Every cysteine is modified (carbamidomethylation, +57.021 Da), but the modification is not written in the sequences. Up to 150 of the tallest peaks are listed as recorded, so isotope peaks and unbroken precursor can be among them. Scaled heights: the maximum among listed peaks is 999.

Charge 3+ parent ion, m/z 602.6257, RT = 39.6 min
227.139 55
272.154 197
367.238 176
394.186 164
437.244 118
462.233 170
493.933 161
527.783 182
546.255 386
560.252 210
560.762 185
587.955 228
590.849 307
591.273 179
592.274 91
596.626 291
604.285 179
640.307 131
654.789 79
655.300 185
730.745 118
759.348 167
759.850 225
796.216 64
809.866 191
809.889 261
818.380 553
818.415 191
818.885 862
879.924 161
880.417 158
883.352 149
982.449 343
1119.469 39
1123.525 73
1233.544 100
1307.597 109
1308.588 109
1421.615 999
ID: GITINTSHVEYETAN(deam)R
Certainty: 85%
Close rivals: something unlisted (confidence 15%)
Precursor error: -2.1 ppm; Intensity explained: 53%; Cleavages seen: 7 of 15; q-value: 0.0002; Taxon: Flavobacterium johnsoniae; Stretches of unproven order: G1-I2, T3-I4, T6-S7, V9-Y11, T13-R16
Interpreted peaks: 1421.615 (y12), 818.885 (y14 2+ M+1), 818.380 (y14 2+), 982.449 (y8), 596.626 (precursor-H2O 3+), 759.850 (y13-NH3 2+ M+1), 560.252 (y9 2+), 809.866 (y14-NH3 2+), 591.273 (y5), 367.238 (b4-H2O), 462.233 (y4), 759.348 (y13-NH3 2+), 1307.597 (y11), 592.274 (y5 M+1)

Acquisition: The sample was sourced from Flavobacterium johnsoniae. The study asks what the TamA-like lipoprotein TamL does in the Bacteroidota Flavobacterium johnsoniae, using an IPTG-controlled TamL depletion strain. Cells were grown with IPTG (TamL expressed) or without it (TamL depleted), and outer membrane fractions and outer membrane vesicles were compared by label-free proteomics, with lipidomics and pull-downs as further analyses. Recorded for this sample: medium: CYE medium. Digest: trypsin. MS used: timsTOF Pro.